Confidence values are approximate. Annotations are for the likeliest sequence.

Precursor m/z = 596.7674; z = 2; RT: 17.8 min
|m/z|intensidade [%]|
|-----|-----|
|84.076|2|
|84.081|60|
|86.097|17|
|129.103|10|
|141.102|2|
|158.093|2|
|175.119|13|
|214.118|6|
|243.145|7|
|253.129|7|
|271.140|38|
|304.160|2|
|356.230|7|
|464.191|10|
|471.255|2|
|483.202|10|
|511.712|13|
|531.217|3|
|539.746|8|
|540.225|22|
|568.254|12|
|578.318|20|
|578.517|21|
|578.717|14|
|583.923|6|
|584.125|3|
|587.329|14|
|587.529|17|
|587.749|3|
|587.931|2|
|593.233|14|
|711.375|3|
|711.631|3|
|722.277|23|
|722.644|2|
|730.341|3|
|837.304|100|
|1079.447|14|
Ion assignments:
837.30 y6+
722.28 y5+
540.23 y7++
86.10 imm. L/I
1079.45 y7+
593.23 y4+
175.12 y1+
464.19 y3+
356.23 b2+
531.22 y7-H2O++
158.09 y1-NH3+
471.26 b3+
304.16 y2+
Top candidate: LK(gg)DEEC(cam)ER, 99%
Mods: a diglycine remnant of ubiquitin on K2 and carbamidomethylation on C6
Chemical formula: C46H77N15O20S
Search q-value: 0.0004
Observed mass: 1191.520 Da
Residues the ladder does not order: none

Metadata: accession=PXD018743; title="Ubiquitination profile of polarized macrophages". The sample was taken from Mus musculus. The sample: material: macrophages; treatment: vehicle (PBS); extract: K-ε-GG ubiquitin remnant peptide enrichment. For digestion, trypsin was used. Instrument: Q Exactive, HCD.